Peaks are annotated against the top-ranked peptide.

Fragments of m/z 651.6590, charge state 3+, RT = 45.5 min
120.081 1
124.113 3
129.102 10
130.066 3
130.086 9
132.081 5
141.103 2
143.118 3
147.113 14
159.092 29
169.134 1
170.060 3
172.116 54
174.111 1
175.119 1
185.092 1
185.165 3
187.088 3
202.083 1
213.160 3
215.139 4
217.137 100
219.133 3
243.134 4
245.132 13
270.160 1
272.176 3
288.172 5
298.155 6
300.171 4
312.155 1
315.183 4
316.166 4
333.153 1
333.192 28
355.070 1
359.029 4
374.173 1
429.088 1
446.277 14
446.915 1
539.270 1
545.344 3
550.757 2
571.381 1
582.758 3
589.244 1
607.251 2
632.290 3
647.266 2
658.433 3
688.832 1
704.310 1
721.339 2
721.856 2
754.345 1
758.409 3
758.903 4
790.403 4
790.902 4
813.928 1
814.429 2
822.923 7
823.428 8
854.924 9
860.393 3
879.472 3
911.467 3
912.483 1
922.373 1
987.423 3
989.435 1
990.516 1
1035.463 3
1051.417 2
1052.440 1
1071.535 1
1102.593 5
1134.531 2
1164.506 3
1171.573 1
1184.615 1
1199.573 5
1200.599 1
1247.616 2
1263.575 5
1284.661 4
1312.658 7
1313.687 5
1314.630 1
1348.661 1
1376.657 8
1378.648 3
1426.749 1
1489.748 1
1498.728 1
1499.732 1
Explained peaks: 217.137 (a2); 159.092 (imm. W); 333.192 (y2); 147.113 (y1); 446.277 (y3); 245.132 (b2); 129.102 (y1-H2O); 130.086 (y1-NH3); 854.924 (y14 2+); 823.428 (y14-CH4SO 2+ isotope); 822.923 (y14-CH4SO 2+); 1102.593 (y9); 243.134 (int(IE)); 215.139 (int(IE-CO)); 315.183 (y2-H2O); 790.902 (y13 2+ isotope); 300.171 (int(LW)); 316.166 (y2-NH3); 790.403 (y13 2+); 272.176 (int(LW-CO)); 545.344 (y4); 879.472 (y15-CH4SO 2+); 185.165 (int(LV-CO)); 658.433 (y5); 911.467 (y15 2+); 1035.463 (b9); 213.160 (int(LV)); 758.409 (y13-CH4SO 2+); 185.092 (int(PS)); 374.173 (b3); 754.345 (b13 2+)
Shortlist:
  MIESM[+15.9949]SRPSMELVLWK | high
Modifications: oxidation on M5
Formula: C85H141N21O25S3
Calculated monoisotopic mass: 1951.9570 Da
Mass error: -0.9 ppm
Share of listed intensity explained: 60%
From protein: Coiled-coil domain-containing protein 117 (CCDC117, Q8IWD4)
Protein positions: 197-212
Organism: Homo sapiens
Observed mass: 1951.955 Da
Order taken from the database: S4-R7, P8-S9, M10-E11

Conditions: The biological material was derived from Homo sapiens. Enzyme: trypsin. Fragmentation = HCD.